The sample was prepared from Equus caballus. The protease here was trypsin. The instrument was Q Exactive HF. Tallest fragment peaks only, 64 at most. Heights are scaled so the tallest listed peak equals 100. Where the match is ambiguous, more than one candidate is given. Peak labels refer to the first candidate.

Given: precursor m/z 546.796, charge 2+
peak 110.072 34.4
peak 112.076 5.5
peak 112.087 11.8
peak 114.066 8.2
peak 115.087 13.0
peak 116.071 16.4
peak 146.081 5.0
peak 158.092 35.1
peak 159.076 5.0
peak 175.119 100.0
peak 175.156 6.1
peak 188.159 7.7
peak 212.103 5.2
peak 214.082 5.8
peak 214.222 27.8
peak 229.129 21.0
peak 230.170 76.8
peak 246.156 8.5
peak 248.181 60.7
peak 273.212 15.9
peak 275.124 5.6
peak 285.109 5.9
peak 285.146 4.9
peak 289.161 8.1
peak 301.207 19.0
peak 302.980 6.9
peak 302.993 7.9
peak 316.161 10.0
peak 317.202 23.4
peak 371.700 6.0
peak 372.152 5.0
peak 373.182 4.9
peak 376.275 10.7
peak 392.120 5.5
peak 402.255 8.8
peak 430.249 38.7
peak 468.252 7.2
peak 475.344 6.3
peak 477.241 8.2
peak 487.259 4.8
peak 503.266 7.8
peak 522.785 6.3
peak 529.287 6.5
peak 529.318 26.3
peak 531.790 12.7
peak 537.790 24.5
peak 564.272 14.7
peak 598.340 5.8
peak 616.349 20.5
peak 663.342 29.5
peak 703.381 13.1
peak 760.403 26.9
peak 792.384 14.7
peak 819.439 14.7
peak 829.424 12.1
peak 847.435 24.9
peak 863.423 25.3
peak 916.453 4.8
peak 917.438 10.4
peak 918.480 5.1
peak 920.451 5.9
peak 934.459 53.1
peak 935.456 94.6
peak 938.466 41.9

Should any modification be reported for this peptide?
Yes, the peptide bears a TMT 6/10/11-plex tag on the N-terminus.

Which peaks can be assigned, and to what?
R-17 immonium 112.087
y1-17 158.092
SA internal 159.076
y1 175.119
y2-17 229.129
cleaved tag 230.170
y2 246.156
a1 273.212
b1 301.207
y3-17 316.161
y4-17 373.182
a2 402.255
b2 430.249
y5 477.241
b3 529.318
prec-18^2 537.790
y6 564.272
b4-18 598.340
b4 616.349
y7 663.342
b5 703.381
b6 760.403
y8 792.384
a7 819.439
b7-18 829.424
b7 847.435
b8 918.480

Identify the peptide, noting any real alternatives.
[+229.1629]-AEVSSGSAR
Assignment confidence: very strong